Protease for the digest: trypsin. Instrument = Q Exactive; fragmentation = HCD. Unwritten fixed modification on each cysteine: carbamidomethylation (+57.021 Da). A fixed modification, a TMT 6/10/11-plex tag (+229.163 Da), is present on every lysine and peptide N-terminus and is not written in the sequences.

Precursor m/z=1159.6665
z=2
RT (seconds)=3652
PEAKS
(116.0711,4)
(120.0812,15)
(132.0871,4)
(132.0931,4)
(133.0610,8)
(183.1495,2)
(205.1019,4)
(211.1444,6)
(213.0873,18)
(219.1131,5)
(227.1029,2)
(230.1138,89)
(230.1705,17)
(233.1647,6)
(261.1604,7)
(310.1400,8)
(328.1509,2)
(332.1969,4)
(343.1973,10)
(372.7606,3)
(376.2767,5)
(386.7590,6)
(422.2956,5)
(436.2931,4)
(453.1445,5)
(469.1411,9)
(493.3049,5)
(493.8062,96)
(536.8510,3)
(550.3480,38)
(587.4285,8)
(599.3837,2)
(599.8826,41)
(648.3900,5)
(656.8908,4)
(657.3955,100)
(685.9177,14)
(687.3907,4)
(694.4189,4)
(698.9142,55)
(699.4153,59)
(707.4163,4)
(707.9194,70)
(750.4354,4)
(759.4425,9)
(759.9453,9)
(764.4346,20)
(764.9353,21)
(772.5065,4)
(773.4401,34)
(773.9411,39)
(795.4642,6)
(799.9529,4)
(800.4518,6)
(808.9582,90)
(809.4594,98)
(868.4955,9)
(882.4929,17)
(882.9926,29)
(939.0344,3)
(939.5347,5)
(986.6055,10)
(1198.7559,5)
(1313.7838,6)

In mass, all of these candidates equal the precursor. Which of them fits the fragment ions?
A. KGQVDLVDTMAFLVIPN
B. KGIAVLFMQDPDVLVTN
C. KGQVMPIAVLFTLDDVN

Choose A, KGQVDLVDTMAFLVIPN. Matching b and y ions: 14 for A, 2 for B and 4 for C.

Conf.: 99%
Annotated peaks:
mz,ion
133.0610,y1
230.1138,y2
343.1973,y3
587.4285,b1
772.5065,b3
986.6055,b5
1198.7559,b7
1313.7838,b8
657.3955,b8++
707.9194,b9++
773.4401,b10++
808.9582,b11++
882.4929,b12++
939.0344,b13++
213.0873,y2-NH3
648.3900,b8-H2O++
698.9142,b9-H2O++
764.4346,b10-H2O++
799.9529,b11-H2O++
800.4518,b11-NH3++
183.1495,internal IP-CO
211.1444,internal IP
219.1131,internal AF
233.1647,internal FL-CO
261.1604,internal FL
332.1969,internal AFL
120.0812,imm. F
230.1705,cleaved tag
699.4153,b9-H2O++ isotope
764.9353,b10-H2O++ isotope
773.9411,b10++ isotope
809.4594,b11++ isotope
882.9926,b12++ isotope
939.5347,b13++ isotope